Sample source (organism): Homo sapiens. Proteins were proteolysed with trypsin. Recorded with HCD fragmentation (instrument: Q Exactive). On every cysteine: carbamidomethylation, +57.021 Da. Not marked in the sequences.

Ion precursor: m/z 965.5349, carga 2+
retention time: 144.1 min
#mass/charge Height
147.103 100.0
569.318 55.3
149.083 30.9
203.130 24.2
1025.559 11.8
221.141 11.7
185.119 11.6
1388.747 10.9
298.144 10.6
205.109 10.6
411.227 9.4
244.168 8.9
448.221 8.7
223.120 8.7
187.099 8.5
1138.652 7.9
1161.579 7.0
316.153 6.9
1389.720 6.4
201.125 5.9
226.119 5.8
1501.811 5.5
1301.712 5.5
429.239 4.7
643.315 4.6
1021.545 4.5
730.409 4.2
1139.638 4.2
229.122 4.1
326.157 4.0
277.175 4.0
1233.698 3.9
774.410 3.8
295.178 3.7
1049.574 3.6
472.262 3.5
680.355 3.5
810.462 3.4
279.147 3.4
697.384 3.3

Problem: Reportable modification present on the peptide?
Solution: No.

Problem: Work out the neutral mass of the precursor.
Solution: Multiplying (m/z − 1.00728) by 2 gives a neutral mass of 1929.055 Da.

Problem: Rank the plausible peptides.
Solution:
1) DLSILSYLSQLQPPMPK | near certain

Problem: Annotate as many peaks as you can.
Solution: 244.17 (y2 +PK), 472.26 (y4 +PM), 569.32 (y5 +P), 697.38 (y6 +Q), 810.46 (y7 +L), 1025.56 (y9 +SQ), 1138.65 (y10 +L), 1301.71 (y11 +Y), 1388.75 (y12 +S), 1501.81 (y13 +L), 229.12 (b2 +DL), 316.15 (b3 +S), 429.24 (b4 +I), 1233.70 (b11), 680.36 (y6-NH3), 298.14 (b3-H2O), 411.23 (b4-H2O), 774.41 (b7-H2O), 201.13 (a2), 326.16 (int PPM)

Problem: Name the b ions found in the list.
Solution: b2, b3, b4 and b11.

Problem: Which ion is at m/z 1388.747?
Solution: At m/z 1388.747 the ion is y12, which denotes the last 12 residues (SYLSQLQPPMPK), charge 1+.

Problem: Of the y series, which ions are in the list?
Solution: y2, y4, y5, y6, y7, y9, y10, y11, y12 and y13.

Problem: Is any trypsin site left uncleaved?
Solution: Count: 0.